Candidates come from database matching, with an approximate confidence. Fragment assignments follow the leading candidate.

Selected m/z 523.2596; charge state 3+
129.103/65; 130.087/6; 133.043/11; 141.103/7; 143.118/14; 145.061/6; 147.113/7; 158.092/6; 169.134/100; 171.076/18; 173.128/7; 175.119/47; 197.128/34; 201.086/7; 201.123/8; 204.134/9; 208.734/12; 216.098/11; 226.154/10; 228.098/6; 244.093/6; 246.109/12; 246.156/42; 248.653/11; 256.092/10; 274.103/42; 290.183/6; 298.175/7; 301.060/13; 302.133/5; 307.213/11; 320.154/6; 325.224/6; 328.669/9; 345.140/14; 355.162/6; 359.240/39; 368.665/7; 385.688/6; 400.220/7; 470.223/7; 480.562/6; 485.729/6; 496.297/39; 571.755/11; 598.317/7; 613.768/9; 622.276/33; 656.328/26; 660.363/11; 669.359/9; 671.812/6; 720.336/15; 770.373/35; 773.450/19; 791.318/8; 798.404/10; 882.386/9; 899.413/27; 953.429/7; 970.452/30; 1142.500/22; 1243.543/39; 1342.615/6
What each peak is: [(169.134, "int PV-CO"), (175.119, "y1"), (246.156, "y2"), (274.103, "int TD[Carbamidomethyl]"), (359.240, "y3"), (1243.543, "y10"), (496.297, "y4"), (770.373, "y6"), (197.128, "int PV"), (622.276, "y10^2"), (970.452, "y8"), (899.413, "y7"), (656.328, "y5"), (1142.500, "y9"), (720.336, "y12^2"), (345.140, "int TD[Carbamidomethyl]A"), (246.109, "int TD[Carbamidomethyl]-CO"), (307.213, "b3-H2O"), (216.098, "int D[Carbamidomethyl]A-CO"), (133.043, "imm. C(cam)"), (248.653, "y4^2"), (571.755, "y9^2"), (256.092, "int TD[Carbamidomethyl]-H2O"), (226.154, "b2"), (798.404, "b7"), (613.768, "y10-NH3^2"), (882.386, "y7-NH3"), (328.669, "y5^2"), (669.359, "b6"), (201.123, "int VT"), (598.317, "b5"), (470.223, "int PVTD[Carbamidomethyl]"), (173.128, "int VT-CO"), (201.086, "int AE"), (953.429, "y8-NH3"), (298.175, "int PVT"), (485.729, "y8^2"), (1342.615, "y11"), (671.812, "y11^2"), (158.092, "y1-NH3"), (480.562, "y12^3"), (385.688, "y6^2"), (244.093, "int D[Carbamidomethyl]A"), (325.224, "b3"), (320.154, "y5-NH3^2")]
Proposed peptide: KPVTD[Carbamidomethyl]AENC[Carbamidomethyl]HLAR, probability 0.90
Theoretical neutral mass: 1566.7573 Da
Observed mass: 1566.757 Da

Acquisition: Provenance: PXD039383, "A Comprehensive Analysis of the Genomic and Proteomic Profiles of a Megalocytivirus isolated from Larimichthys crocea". The sample analysed here came from Megalocytivirus sp. Conditions of this sample: strain: FD201807; material: supernatant of virus-infected cells; genome: OQ475017. Protein cleavage by trypsin. The peptide ions were fragmented by HCD; the mass spectrometer was Q Exactive HF.